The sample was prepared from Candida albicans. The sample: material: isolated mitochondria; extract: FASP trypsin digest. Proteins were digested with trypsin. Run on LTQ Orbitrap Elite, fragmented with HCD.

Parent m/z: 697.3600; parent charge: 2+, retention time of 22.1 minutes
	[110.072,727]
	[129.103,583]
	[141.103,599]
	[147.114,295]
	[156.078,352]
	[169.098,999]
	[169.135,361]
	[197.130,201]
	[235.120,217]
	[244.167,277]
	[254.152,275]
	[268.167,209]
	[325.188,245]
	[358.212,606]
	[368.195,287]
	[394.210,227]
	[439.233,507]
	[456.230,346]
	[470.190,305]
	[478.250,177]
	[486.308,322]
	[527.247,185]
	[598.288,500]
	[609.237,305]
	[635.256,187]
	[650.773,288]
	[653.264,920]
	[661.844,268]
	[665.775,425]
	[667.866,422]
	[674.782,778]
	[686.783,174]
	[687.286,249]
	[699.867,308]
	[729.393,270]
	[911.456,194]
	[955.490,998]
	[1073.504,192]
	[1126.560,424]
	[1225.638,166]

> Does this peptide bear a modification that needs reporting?
No, none.

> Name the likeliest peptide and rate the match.
APVGNPEGADKPNK
Estimated probability: 99%

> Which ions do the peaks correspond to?
y1-H2O+ 129.103
a2+ 141.103
y1+ 147.114
b2+ 169.098
int PVG 254.152
b3+ 268.167
b4+ 325.188
y3+ 358.212
int PVGN 368.195
b5+ 439.233
int PEGAD 470.190
y9++ 478.250
y4+ 486.308
int PEGADK 598.288
y13++ 661.844
y7+ 729.393
y9+ 955.490
y11+ 1126.560

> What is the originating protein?
Fructose-bisphosphate aldolase (FBA1, Q9URB4), residues 313 to 326.

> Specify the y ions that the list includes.
y1, y3, y4, y7, y9, y11 and y13.